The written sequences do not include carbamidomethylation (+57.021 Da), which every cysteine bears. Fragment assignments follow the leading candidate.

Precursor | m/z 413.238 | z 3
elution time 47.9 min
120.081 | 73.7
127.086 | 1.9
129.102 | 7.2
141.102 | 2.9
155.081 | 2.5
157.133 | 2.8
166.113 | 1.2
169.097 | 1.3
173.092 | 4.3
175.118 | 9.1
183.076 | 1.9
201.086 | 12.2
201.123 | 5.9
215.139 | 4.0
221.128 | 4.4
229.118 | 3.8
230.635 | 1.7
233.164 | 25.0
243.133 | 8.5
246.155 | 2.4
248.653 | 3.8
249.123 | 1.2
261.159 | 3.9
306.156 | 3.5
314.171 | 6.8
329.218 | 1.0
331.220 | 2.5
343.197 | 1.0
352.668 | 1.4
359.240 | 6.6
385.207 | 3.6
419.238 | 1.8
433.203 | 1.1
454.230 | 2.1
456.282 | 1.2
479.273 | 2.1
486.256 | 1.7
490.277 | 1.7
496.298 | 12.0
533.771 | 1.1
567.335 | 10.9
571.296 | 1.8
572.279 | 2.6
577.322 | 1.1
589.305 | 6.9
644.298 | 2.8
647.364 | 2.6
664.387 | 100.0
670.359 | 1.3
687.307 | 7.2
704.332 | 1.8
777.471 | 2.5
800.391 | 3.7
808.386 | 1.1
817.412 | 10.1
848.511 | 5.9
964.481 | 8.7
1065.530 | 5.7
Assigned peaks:
imm(F)	120.081
internal PA-28	141.102
internal PA	169.097
internal EA-28	173.092
y1	175.118
internal EA-18	183.076
internal EA	201.086
internal LE-28	215.139
a2	233.164
internal LE	243.133
y2	246.155
y4^2+	248.653
b2	261.159
internal PAH	306.156
internal LEA	314.171
y3	359.240
internal IPAH	419.238
y4-17	479.273
internal PAHIA	490.277
y4	496.298
y5	567.335
y6-17	647.364
y6	664.387
y7	777.471
y8	848.511
Sequence: FLEAIPAHIAR 99%
PTMs: none | Elemental formula: C58H92N16O14 | Share of listed intensity explained: 75% | Observed mass: 1236.692 Da | Stretches of unproven order: F1-L2
Likely also present: VKDLETFLDEERR (4+, m/z 413.22): y2 331.220, b3 343.197, b4 456.282, y4 589.305, y5 704.332, y6 817.412, y7 964.481, y8 1065.530

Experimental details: The sample derives from Schistosoma mansoni. The sample: material: esophageal fragment of adult worm; time: adult, 45 days after mouse infection. The proteins underwent trypsin digestion. Instrument = Q Exactive HF.